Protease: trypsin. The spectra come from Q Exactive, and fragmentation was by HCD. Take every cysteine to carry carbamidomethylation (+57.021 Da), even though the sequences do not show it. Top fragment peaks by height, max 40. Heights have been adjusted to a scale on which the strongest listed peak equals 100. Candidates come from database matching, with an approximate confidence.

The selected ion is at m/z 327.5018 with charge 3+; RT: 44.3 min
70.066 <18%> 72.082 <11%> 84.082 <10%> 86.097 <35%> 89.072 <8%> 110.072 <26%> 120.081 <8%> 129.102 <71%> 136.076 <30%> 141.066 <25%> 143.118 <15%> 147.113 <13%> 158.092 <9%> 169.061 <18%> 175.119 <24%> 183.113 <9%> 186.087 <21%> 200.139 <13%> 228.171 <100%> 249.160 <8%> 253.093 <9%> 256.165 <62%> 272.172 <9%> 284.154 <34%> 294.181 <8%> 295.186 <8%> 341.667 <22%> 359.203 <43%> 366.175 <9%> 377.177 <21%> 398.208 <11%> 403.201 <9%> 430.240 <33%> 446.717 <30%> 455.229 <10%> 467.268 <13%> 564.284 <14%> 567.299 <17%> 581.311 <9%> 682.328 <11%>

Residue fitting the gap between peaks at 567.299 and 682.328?
The step is 115.029; aspartate (D) has residue mass 115.027 and matches it.

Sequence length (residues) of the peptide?
Residue count: 9.

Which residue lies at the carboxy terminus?
Arginine (R)

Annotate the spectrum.
70.07 [immonium P], 86.10 [immonium L/I], 110.07 [immonium H], 158.09 [a2], 169.06 [b2-NH3], 175.12 [y1], 186.09 [b2], 253.09 [int DH], 284.15 [y5^2], 341.67 [y6^2], 359.20 [y3], 366.18 [int IDH], 398.21 [y7^2], 430.24 [y4], 446.72 [y8-NH3^2], 455.23 [y8^2], 567.30 [y5], 682.33 [y6]

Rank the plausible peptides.
1. ANIDHAPSR: 0.99

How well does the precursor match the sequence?
Compared with the calculated m/z (327.5018), the error amounts to 0.0 ppm.